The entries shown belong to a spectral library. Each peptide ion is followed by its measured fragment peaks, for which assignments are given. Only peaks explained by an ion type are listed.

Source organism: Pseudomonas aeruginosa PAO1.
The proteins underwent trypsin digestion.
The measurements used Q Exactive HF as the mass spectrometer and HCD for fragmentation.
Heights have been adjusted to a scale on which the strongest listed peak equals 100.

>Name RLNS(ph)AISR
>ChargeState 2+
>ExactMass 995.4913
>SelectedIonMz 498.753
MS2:
#1 112.087 2 <imm(R-NH3)>
#2 175.119 4 <y1>
#3 245.124 2 <y2-NH3>
#4 262.151 2 <y2>
#5 446.272 3 <y4>
#6 449.764 100 <precursor-H3PO4²⁺>
#7 453.256 3 <b4-H3PO4>
#8 489.748 2 <precursor-H2O²⁺>
#9 490.241 3 <precursor-NH3²⁺>
#10 524.293 1 <b5-H3PO4>
#11 629.336 1 <y6-H3PO4>
#12 637.377 2 <b6-H3PO4>
#13 724.410 1 <b7-H3PO4>
#14 735.354 2 <b6>
#15 742.421 1 <y7-H3PO4>
Confidence in the match: 99%

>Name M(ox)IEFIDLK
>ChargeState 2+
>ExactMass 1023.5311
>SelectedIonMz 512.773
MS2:
#1 120.081 24 <imm(F)>
#2 129.102 26 <y1-H2O>
#3 130.086 13 <y1-NH3>
#4 147.113 35 <y1>
#5 197.128 6 <b2-CH4SO>
#6 201.123 6 <internal-ID-CO>
#7 229.118 3 <internal-ID>
#8 233.131 100 <a2>
#9 242.186 8 <y2-H2O>
#10 249.123 3 <internal-EF-CO>
#11 260.196 72 <y2>
#12 261.126 24 <b2>
#13 277.118 5 <internal-EF>
#14 326.170 7 <b3-CH4SO>
#15 357.213 4 <y3-H2O>
#16 375.223 21 <y3>
#17 376.186 4 <internal-FID>
#18 390.169 18 <b3>
#19 480.773 49 <precursor-CH4SO²⁺>
#20 488.307 15 <y4>
#21 504.259 5 <precursor-NH3²⁺>
#22 505.229 10 <internal-EFID>
#23 537.236 6 <b4>
#24 635.375 28 <y5>
#25 701.348 17 <b6-CH4SO>
#26 746.407 12 <y6-H2O>
#27 764.418 73 <y6>
#28 765.345 3 <b6>
#29 814.434 4 <b7-CH4SO>
#30 877.501 16 <y7>
Confidence in the match: 99%

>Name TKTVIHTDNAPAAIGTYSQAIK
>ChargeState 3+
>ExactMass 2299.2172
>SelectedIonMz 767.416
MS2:
#1 110.071 6 <imm(H)>
#2 129.102 27 <y1-H2O>
#3 130.086 4 <y1-NH3>
#4 136.075 4 <imm(Y)>
#5 141.102 6 <internal-AP-CO>
#6 147.113 10 <y1>
#7 169.097 11 <internal-AP>
#8 188.103 6 <internal-SQ-CO>
#9 216.098 11 <internal-SQ>
#10 230.149 9 <b2>
#11 240.134 16 <internal-APA>
#12 311.171 4 <internal-APAA>
#13 353.218 5 <internal-PAAI>
#14 505.766 4 <b9²⁺>
#15 532.280 5 <b10-H2O²⁺>
#16 541.284 20 <b10²⁺>
#17 546.324 8 <y5>
#18 589.811 12 <b11²⁺>
#19 601.334 4 <y12-H2O²⁺>
#20 610.337 23 <y12²⁺>
#21 616.325 4 <b12-H2O²⁺>
#22 616.822 5 <b12-NH3²⁺>
#23 625.330 30 <b12²⁺>
#24 651.844 8 <b13-H2O²⁺>
#25 652.345 9 <b13-H2O²⁺ M+1>
#26 660.848 48 <b13²⁺>
#27 680.409 4 <b6>
#28 709.388 12 <y6>
#29 717.392 12 <b14²⁺>
#30 745.902 4 <b15²⁺>
#31 810.436 19 <y7>
#32 849.447 6 <y8-H2O>
#33 867.456 100 <y8>
#34 879.447 5 <y17²⁺>
#35 980.540 32 <y9>
#36 1010.529 5 <b9>
#37 1027.537 6 <y20-NH3²⁺>
#38 1036.046 8 <y20²⁺>
#39 1051.578 22 <y10>
#40 1063.557 4 <b10-H2O>
#41 1081.563 36 <b10>
#42 1122.615 12 <y11>
#43 1219.667 19 <y12>
#44 1249.651 4 <b12>
#45 1320.690 13 <b13>
Confidence in the match: 99%